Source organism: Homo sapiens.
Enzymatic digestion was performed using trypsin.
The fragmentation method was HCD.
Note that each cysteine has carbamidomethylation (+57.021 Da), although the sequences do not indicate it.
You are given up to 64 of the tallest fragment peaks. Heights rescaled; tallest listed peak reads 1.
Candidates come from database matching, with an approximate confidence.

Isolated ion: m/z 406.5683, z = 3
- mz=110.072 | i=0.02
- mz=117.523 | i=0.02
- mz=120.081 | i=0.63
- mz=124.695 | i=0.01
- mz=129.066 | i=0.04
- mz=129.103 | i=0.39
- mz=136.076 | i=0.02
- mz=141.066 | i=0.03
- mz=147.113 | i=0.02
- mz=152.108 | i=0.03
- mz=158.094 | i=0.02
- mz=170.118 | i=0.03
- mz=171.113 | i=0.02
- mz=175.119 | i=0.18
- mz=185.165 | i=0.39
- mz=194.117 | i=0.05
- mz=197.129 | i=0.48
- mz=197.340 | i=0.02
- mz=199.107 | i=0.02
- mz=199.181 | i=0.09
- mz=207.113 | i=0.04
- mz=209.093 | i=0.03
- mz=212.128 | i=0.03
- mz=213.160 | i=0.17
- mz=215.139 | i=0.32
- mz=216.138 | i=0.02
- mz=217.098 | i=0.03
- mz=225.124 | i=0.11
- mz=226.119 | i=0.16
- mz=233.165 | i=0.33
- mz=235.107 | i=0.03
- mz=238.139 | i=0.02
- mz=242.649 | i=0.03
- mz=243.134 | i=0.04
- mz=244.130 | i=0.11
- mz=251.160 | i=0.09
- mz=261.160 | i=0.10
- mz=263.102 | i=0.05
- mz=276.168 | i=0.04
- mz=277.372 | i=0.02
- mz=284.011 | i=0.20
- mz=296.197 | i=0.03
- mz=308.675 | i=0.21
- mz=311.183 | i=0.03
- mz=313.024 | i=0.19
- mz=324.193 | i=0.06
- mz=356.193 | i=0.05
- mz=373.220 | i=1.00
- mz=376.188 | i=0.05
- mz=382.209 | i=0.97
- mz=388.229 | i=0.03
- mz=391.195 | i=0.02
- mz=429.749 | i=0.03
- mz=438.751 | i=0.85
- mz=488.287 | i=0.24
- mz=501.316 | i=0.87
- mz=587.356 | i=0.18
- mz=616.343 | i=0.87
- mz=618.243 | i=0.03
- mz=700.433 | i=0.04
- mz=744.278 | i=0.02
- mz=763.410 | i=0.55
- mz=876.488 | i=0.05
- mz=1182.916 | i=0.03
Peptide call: ELVLFDKPTR
How sure: leaning, 80%
Lower-ranked matches: EIVLFDKPTR [doubtful, 15%]
Leucine and isoleucine cannot be told apart here.
Measured neutral mass: 1216.683 Da
Peak assignments, assuming the first:
- Imm-F, 120.08
- y_1-NH3, 158.09
- int PT-CO, 171.11
- y_1, 175.12
- int LV-CO, 185.17
- int PT, 199.11
- int LV, 213.16
- a_2, 215.14
- b_2-H2O, 225.12
- int LF-CO, 233.17
- int FD-CO, 235.11
- y_4-NH3++, 242.65
- b_2, 243.13
- int DK, 244.13
- y_4++, 251.16
- int LF, 261.16
- int FD, 263.10
- y_2, 276.17
- y_5++, 308.68
- b_3-H2O, 324.19
- y_3-NH3, 356.19
- y_3, 373.22
- int LFD, 376.19
- y_6++, 382.21
- y_7-H2O++, 429.75
- y_7++, 438.75
- y_8++, 488.29
- y_4, 501.32
- y_5, 616.34
- y_6, 763.41
- y_7, 876.49